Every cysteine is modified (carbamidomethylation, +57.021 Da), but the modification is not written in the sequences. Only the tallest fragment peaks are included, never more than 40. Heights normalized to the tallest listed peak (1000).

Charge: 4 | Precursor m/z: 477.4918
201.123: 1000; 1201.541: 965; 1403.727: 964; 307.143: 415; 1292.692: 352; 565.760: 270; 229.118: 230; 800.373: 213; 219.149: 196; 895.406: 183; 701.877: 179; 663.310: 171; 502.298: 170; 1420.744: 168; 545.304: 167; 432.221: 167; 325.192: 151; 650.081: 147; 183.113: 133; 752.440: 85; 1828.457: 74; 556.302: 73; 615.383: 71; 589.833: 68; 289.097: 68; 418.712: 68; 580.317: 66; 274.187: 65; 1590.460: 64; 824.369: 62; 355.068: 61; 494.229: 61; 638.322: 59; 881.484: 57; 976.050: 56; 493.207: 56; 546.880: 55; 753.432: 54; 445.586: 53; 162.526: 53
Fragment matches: y2 274.187, y4 502.298, y5 615.383, y10(2+) 638.322, y6 752.440, y7 881.484, y11-H3PO4 1292.692, y12-H3PO4 1420.744
Matches:
#1 AAFVQDVS[Phospho]KEHIVEVR, 90%
Modifications: phosphorylation on S8 | Molecular formula: C81H132N23O28P | Calculated monoisotopic mass: 1905.9350 Da | Mass error: +1.6 ppm | Explained intensity: 14% | Cleavages seen: 6 of 15 | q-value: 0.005 | Observed mass: 1905.938 Da | Residues the ladder does not order: A1-D6, V7-K9, V13-E14, V15-R16

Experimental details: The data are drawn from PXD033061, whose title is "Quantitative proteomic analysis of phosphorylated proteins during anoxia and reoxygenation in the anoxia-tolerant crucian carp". Taxon: Carassius carassius. The sample: material: brain; extract: phosphopeptides (TiO2 enrichment). The peptides result from digestion with trypsin. Data acquired on Q Exactive.